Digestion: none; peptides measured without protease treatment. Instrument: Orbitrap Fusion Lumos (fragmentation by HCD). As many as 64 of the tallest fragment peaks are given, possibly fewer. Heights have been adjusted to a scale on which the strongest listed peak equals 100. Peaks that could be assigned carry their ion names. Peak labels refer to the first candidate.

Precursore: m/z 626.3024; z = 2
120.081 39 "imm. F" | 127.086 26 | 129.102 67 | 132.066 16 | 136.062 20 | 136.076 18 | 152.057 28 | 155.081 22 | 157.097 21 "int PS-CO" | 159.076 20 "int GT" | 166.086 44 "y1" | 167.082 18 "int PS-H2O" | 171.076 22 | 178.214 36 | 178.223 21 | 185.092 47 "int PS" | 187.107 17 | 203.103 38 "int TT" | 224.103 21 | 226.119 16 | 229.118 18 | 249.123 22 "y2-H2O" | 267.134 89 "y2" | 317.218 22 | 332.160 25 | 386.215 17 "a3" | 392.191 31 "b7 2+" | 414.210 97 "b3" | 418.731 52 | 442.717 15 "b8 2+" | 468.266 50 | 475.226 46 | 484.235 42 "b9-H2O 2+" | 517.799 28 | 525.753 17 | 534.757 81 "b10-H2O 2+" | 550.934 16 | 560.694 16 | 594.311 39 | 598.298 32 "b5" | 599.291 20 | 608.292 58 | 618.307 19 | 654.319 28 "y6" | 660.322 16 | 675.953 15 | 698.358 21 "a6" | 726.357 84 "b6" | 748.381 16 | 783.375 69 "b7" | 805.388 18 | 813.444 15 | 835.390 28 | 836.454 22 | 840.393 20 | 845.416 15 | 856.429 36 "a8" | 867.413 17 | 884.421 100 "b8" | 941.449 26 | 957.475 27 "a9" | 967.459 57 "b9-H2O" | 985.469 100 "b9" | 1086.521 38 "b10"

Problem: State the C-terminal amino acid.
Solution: Phenylalanine (F)

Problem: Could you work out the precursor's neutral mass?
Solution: 1250.590 Da, calculated as (m/z − 1.00728) × 2.

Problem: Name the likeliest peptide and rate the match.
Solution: RQEPSQGTTTF
Assignment confidence: 99%

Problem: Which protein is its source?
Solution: Immunoglobulin heavy constant alpha 1 (IGHA1, P01876), residues 282 to 292.

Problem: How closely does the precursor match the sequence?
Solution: That is an error of +0.9 ppm, since the calculated m/z is 626.3018.

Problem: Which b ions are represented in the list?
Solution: b3, b5, b6, b7, b8, b9 and b10.

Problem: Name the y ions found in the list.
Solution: y1, y2 and y6.